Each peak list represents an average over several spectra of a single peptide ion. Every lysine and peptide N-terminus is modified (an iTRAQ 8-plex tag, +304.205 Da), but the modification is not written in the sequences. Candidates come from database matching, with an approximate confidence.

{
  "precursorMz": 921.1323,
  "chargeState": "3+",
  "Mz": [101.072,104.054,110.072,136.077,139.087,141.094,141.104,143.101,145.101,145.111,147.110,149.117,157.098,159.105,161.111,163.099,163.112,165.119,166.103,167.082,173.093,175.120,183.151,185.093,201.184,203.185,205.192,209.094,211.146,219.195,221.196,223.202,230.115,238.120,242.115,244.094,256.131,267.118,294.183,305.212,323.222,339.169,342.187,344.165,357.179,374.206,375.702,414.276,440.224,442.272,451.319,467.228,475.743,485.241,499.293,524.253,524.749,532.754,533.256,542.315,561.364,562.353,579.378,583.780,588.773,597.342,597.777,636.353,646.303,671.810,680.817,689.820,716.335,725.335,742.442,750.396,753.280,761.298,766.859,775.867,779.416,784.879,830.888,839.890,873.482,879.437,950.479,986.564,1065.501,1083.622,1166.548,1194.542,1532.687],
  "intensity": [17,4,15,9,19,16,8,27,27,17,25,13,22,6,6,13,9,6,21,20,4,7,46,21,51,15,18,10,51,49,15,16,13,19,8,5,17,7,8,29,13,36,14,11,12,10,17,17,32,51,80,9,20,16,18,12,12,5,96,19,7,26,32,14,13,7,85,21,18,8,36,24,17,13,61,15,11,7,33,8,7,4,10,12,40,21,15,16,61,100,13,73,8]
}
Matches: {"HGHNEADEPSATQPLMYQK": "99%"}
Modified residues: only the fixed ones | Formula: C105[13C]14H185N33[15N]2O38S | Monoisotopic mass: 2760.3751 Da | Bonds covered: 18 of 18 | Taxon: Escherichia coli
Identified fragments: {"Imm-Q": 101.072, "Imm-M": 104.054, "Imm-H": 110.072, "Imm-Y": 136.077, "AT-CO internal": 145.101, "PS-CO internal": 157.098, "PS-H2O internal": 167.082, "AT internal": 173.093, "PL-CO internal": 183.151, "PS internal": 185.093, "PL internal": 211.146, "TQ internal": 230.115, "PSA-H2O internal": 238.120, "NE internal": 244.094, "PSA internal": 256.131, "whole tag": 305.212, "PLM internal": 342.187, "PSAT internal": 357.179, "b4++": 375.702, "a1": 414.276, "b5++": 440.224, "b1": 442.272, "y1": 451.319, "b6-NH3++": 467.228, "b6++": 475.743, "PSATQ internal": 485.241, "b2": 499.293, "b7-H2O++": 524.253, "b7-H2O++ 13C": 524.749, "b7++": 533.256, "y6++": 542.315, "y2-H2O": 561.364, "y2-NH3": 562.353, "y2": 579.378, "b8-H2O++": 588.773, "b8++": 597.777, "b3": 636.353, "b9++": 646.303, "b10-H2O++": 680.817, "b10++": 689.820, "b11-H2O++": 716.335, "b11++": 725.335, "y3": 742.442, "b4": 750.396, "b12-H2O++": 766.859, "b12++": 775.867, "b13-H2O++": 830.888, "b13++": 839.890, "y4": 873.482, "b5": 879.437, "b6": 950.479, "y5": 986.564, "b7": 1065.501, "y6": 1083.622, "a8": 1166.548, "b8": 1194.542}

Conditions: The sample was sourced from Escherichia coli. The data were collected using HCD fragmentation.